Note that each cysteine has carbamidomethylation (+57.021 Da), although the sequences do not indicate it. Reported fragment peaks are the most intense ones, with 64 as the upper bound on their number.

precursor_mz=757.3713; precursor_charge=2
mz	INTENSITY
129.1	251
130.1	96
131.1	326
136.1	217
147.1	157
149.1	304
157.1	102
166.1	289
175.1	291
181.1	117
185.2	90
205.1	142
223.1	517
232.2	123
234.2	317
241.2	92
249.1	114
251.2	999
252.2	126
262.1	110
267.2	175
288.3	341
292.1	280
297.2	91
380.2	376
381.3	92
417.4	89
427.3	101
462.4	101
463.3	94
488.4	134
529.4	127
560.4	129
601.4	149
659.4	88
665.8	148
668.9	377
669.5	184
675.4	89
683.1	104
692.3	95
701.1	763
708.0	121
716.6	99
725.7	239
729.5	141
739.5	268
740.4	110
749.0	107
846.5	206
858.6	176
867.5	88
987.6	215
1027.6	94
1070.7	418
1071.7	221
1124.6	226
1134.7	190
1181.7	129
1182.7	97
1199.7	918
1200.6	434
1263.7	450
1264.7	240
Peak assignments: y1 = 175.1; y2 = 288.3; y3 = 417.4; y4 = 488.4; y5 = 601.4; y6 = 729.5; y7 = 858.6; y8 = 987.6; y9 = 1134.7; y10 = 1263.7; y11²⁺ = 701.1; b2 = 251.2; b3 = 380.2; a2 = 223.1; b3 13C = 381.3; y10 13C = 1264.7
Shortlist:
1) LHEM(+15.99)EEQLAELR (99%)
PTMs: oxidation on M4; Error: +2.5 ppm; Share of listed intensity explained: 37%; Species: Trypanosoma brucei; Observed mass: 1512.728 Da; Residues the ladder does not order: none

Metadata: Taxon: Trypanosoma brucei. Conditions of this sample: strain: procyclic form 29-13; material: mitochondrial extract; extract: streptavidin pulldown of biotinylated proteins; genotype: RESC8-TurboID, RESC14 RNAi. Digestion of the proteins employed trypsin. Fragmentation: HCD; instrument: Orbitrap Fusion Lumos. Fragments were measured at unit resolution, so match them within 0.5 m/z.